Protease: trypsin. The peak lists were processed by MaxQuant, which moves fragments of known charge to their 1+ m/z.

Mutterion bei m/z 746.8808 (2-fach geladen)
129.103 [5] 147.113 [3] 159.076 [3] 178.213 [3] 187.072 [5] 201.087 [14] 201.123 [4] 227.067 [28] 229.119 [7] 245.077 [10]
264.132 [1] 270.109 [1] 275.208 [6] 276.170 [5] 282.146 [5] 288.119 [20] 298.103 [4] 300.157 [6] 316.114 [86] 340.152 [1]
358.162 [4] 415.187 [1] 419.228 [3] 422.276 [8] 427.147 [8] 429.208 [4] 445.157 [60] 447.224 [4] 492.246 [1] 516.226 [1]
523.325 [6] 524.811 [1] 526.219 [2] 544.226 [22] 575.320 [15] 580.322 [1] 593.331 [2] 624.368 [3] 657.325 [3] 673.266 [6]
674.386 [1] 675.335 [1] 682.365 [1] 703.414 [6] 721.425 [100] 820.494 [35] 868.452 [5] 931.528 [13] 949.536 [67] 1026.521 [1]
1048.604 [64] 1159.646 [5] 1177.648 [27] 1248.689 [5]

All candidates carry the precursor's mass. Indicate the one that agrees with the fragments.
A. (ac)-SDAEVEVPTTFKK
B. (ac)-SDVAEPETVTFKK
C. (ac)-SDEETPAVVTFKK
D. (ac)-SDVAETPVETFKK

Option A: (ac)-SDAEVEVPTTFKK.

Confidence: secure, 99%
Peak identities: y1 +K at 147.113, y2 +K at 275.208, y3 +F at 422.276, y4 +T at 523.325, y5 +T at 624.368, y6 +P at 721.425, y7 +V at 820.494, y8 +E at 949.536, y9 +V at 1048.604, y9++ at 524.811, y10 +E at 1177.648, y11 +A at 1248.689, y12++ +D at 682.365, b2 +(ac)-SD at 245.077, b3 +A at 316.114, b4 +E at 445.157, b5 +V at 544.226, b6 +E at 673.266, y1-H2O at 129.103, y6-H2O at 703.414, y8-H2O at 931.528, y10-H2O at 1159.646, y10-H2O++ at 580.322, b2-H2O at 227.067, b3-H2O at 298.103, b4-H2O at 427.147, b5-H2O at 526.219, a3 at 288.119, int(DA-CO) at 159.076, int(DA) at 187.072, int(AE) at 201.087, int(EV-CO) at 201.123, int(EV) at 229.119, int(FK) at 276.170, int(AEV-H2O) at 282.146, int(AEV) at 300.157, int(EVE-H2O) at 340.152, int(EVE) at 358.162, int(PTTF) at 447.224, int(PTTFK) at 575.320